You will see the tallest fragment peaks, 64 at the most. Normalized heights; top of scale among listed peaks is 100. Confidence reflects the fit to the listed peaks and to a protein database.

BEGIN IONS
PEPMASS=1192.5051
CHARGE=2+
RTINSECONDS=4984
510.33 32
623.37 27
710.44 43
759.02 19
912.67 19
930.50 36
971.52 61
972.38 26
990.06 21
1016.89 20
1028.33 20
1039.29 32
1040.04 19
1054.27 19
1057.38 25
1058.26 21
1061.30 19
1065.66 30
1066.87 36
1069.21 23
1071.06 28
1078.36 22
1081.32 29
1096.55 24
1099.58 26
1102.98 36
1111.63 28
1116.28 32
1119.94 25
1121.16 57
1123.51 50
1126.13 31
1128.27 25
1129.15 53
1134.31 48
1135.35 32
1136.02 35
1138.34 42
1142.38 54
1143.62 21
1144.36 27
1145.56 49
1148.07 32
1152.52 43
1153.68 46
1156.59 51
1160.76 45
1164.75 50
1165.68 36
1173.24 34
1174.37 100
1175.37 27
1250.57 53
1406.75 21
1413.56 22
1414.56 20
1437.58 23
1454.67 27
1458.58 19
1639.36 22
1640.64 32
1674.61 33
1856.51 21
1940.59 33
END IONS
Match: SQDIDADGQGFC(triox)QGGFSIDFTK (prob. 0.40)
Matched peaks: 971.52 = y9+, 1250.57 = y11+, 1134.31 = b11+, 710.44 = y6+, 930.50 = b9+, 1940.59 = y18+, 1674.61 = b16+, 510.33 = y4+, 1135.35 = b11+ M+1, 1454.67 = y13+, 623.37 = y5+, 1099.58 = y10+, 972.38 = y9+ M+1, 1437.58 = y13-NH3+, 1413.56 = b13+, 1414.56 = b13+ M+1

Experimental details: Conditions of this sample: organism: Homo sapiens; material: aortic valve tissue extracellular vesicles. Digested with trypsin. Spectra from Orbitrap Fusion Lumos, fragmentation method CID. The fragment scans are low resolution (about ±0.5 m/z).